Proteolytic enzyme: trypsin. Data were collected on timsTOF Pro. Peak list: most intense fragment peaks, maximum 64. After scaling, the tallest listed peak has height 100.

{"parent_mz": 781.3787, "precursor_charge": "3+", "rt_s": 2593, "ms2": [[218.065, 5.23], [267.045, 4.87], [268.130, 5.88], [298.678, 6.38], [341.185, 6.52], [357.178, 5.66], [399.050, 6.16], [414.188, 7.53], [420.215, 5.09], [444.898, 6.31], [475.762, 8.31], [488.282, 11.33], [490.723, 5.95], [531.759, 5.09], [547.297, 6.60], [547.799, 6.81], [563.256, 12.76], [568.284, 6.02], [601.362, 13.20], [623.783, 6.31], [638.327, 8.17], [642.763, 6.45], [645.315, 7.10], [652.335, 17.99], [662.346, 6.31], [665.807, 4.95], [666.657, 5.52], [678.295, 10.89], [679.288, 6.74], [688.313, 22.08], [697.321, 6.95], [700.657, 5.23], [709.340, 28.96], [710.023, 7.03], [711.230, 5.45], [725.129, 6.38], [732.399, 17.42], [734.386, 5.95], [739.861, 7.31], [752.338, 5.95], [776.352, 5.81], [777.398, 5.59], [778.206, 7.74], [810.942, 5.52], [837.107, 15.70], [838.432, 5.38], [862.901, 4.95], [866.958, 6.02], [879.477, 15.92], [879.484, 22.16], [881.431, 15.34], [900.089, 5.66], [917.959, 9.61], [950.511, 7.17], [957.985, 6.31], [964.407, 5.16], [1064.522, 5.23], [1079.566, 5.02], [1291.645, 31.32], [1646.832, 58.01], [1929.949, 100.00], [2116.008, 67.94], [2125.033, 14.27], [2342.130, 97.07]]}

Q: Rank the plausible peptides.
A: EPWPADPARDQEAFMLEALR, firm

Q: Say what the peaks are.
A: 1929.949 y17 | 2342.130 parent | 2116.008 y18 | 1646.832 y14 | 688.313 b12-NH3 2+ | 732.399 y6 | 879.477 y7 | 881.431 y15 2+ | 601.362 y5 | 563.256 b5-H2O | 488.282 y4 | 678.295 b6-H2O | 475.762 y8 2+ | 739.861 y12 2+ | 950.511 y8 | 697.321 PARDQE internal | 623.783 b11-NH3 2+ | 568.284 PARDQ internal | 531.759 y9-NH3 2+ | 1079.566 y9

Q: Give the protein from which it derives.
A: Phosphoesterase (CCNA_01190, A0A0H3C7I9), residues 184 to 203.